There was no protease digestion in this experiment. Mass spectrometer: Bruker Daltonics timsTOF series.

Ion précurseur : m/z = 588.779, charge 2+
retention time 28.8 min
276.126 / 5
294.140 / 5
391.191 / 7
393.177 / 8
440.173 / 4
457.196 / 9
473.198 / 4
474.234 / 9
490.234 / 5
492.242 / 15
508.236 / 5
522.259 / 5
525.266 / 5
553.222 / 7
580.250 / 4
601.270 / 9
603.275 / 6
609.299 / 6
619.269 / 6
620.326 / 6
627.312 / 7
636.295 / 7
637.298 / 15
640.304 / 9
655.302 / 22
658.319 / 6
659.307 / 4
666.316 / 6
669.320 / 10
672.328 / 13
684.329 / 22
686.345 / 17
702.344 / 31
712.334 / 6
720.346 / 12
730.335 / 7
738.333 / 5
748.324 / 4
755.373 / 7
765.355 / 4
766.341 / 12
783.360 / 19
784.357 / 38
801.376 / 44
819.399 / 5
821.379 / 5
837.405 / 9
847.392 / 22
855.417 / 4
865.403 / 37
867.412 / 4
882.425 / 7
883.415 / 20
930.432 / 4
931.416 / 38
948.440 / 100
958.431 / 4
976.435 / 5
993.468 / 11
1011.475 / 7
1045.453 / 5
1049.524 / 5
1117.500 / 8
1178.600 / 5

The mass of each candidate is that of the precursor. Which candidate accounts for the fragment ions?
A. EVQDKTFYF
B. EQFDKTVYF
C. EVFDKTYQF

Candidate C: EVFDKTYQF. Compare the matched b and y ions: 2 for A, 1 for B and 8 for C.

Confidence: 99%
Peak identities:
294.140: y2+
391.191: internal-FDK
393.177: internal-TYQ
440.173: y3-NH3+
457.196: y3+
473.198: b4-H2O+
492.242: internal-FDKT
508.236: internal-DKTY
580.250: p-NH3++
669.320: y5-NH3+
686.345: y5+
702.344: b6-H2O+
720.346: b6+
783.360: y6-H2O+
784.357: y6-NH3+
801.376: y6+
855.417: a7+
865.403: b7-H2O+
883.415: b7+
930.432: y7-H2O+
931.416: y7-NH3+
948.440: y7+
993.468: b8-H2O+
1011.475: b8+